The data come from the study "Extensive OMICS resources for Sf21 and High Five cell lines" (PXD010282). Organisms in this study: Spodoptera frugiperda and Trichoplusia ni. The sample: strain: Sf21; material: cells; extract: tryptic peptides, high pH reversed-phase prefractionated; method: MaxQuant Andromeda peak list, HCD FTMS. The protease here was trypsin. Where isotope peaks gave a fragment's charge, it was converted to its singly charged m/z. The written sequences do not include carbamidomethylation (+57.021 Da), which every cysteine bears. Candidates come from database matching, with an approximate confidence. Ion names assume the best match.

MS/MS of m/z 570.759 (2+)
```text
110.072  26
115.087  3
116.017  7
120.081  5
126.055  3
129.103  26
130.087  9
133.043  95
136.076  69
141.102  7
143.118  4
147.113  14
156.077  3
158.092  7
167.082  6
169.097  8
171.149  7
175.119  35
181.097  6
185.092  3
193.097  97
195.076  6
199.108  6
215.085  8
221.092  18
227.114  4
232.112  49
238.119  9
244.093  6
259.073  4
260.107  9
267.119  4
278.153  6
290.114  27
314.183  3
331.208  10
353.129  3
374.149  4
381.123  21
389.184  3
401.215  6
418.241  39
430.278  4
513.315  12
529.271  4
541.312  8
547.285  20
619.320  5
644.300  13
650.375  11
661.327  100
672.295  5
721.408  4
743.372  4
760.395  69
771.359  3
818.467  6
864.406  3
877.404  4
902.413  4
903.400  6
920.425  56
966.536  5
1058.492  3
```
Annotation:
175.119: y1
331.208: y3
418.241: y4
547.285: y5
661.327: y6
760.395: y7
920.425: y8
221.092: b2
381.123: b3
158.092: y1-NH3
314.183: y3-NH3
401.215: y4-NH3
529.271: y5-H2O
644.300: y6-NH3
743.372: y7-NH3
902.413: y8-H2O
903.400: y8-NH3
193.097: a2
353.129: a3
232.112: internal-CV-CO
244.093: internal-NE
260.107: internal-CV
374.149: internal-CVN
133.043: Imm-C(cam)
136.076: Imm-Y
Matches:
- GYCVNESGVR | 0.99
Mods: only the fixed ones
Chemical formula: C46H73N15O17S
Monoisotopic mass: 1139.5030 Da
Bonds covered: 7 of 9
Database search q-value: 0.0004
Neutral mass: 1139.503 Da
Residues whose order the peaks leave open: G1-Y2, G8-V9